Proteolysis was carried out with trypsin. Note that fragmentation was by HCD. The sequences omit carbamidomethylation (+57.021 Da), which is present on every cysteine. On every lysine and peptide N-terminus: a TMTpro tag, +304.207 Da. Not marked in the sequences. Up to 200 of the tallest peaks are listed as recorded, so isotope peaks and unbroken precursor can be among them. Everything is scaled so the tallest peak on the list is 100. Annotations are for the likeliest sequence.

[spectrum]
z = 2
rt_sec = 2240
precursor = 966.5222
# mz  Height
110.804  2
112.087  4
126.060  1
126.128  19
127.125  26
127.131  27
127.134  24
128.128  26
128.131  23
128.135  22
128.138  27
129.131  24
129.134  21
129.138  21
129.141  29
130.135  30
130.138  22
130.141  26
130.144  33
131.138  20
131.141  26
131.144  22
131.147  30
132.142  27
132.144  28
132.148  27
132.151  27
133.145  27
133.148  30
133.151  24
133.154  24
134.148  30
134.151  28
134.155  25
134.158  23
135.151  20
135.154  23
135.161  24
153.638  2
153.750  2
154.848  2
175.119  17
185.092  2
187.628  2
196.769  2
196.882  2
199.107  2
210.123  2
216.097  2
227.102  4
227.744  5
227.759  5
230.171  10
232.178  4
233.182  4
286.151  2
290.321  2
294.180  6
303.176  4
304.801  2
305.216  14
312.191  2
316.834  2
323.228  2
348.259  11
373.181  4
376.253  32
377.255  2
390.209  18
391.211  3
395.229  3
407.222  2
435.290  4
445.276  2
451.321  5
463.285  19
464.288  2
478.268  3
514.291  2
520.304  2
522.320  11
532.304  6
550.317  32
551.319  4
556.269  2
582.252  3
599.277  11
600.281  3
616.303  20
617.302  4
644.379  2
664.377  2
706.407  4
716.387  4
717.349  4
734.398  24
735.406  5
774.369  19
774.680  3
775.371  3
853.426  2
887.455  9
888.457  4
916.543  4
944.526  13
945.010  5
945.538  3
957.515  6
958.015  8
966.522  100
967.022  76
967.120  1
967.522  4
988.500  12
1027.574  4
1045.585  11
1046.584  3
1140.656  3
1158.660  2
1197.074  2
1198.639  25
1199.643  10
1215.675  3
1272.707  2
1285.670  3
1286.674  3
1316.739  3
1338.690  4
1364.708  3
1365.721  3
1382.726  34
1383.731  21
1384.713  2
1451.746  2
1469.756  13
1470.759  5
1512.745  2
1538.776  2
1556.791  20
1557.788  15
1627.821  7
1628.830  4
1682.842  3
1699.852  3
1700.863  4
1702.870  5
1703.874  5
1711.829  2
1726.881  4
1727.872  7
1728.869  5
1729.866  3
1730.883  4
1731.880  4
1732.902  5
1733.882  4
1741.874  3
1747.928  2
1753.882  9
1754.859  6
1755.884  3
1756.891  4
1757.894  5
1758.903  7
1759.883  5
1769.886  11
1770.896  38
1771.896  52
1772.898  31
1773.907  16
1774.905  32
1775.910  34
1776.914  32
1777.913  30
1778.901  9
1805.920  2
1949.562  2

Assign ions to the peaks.
175.12 y(1); 303.18 y(2); 390.21 y(3); 616.30 y(5); 717.35 y(6); 774.37 y(7); 887.46 y(8); 988.50 y(9); 1198.64 y(11); 1285.67 y(12); 1382.73 y(13); 1469.76 y(14); 1556.79 y(15); 376.25 b(1); 463.29 b(2); 550.32 b(3); 734.40 b(5); 944.53 b(7); 1045.59 b(8); 1158.66 b(9); 1215.68 b(10); 1316.74 b(11); 1757.89 b(15); 286.15 y(2)-NH3; 373.18 y(3)-NH3; 599.28 y(5)-NH3; 1364.71 y(13)-H2O; 1365.72 y(13)-NH3; 1451.75 y(14)-H2O; 1538.78 y(15)-H2O; 445.28 b(2)-H2O; 532.30 b(3)-H2O; 716.39 b(5)-H2O; 1027.57 b(8)-H2O; 1140.66 b(9)-H2O; 348.26 a(1); 435.29 a(2); 522.32 a(3); 706.41 a(5); 916.54 a(7); 957.52 parent-H2O++; 958.02 parent-NH3++; 966.52 parent++; 185.09 internal SP; 199.11 internal TP; 216.10 internal SQ; 227.10 internal PE; 294.18 internal PLT-H2O; 312.19 internal PLT; 395.23 internal PSPL; 112.09 immonium R-NH3; 305.22 whole tag; 126.13 reporter; 127.13 reporter; 127.13 reporter; 127.13 reporter; 128.13 reporter; 128.13 reporter; 128.14 reporter; 128.14 reporter; 129.13 reporter; 129.13 reporter; 129.14 reporter; 129.14 reporter; 130.14 reporter; 130.14 reporter; 130.14 reporter; 130.14 reporter; 131.14 reporter; 131.14 reporter; 131.14 reporter; 131.15 reporter; 132.14 reporter; 132.14 reporter; 132.15 reporter; 132.15 reporter; 133.15 reporter; 133.15 reporter; 133.15 reporter; 133.15 reporter; 134.15 reporter; 134.15 reporter; 134.16 reporter; 134.16 reporter; 135.15 reporter; 135.15 reporter; 135.16 reporter; 377.26 b(1) iso1; 391.21 y(3) iso1; 464.29 b(2) iso1; 551.32 b(3) iso1; 600.28 y(5)-NH3 iso1; 617.30 y(5) iso1; 735.41 b(5) iso1; 775.37 y(7) iso1; 888.46 y(8) iso1; 945.54 b(7) iso1; 967.02 parent++ iso1; 967.52 parent++ iso2; 1046.58 b(8) iso1; 1199.64 y(11) iso1; 1286.67 y(12) iso1; 1383.73 y(13) iso1; 1470.76 y(14) iso1; 1557.79 y(15) iso1; 1758.90 b(15) iso1

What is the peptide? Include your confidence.
ASSPSPLTIGTPESQR, 0.99

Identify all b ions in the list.
b1, b2, b3, b5, b7, b8, b9, b10, b11 and b15.

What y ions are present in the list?
y1, y2, y3, y5, y6, y7, y8, y9, y11, y12, y13, y14 and y15.

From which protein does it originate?
mRNA-decapping enzyme 1A (DCP1A, Q9NPI6), residues 521 to 536.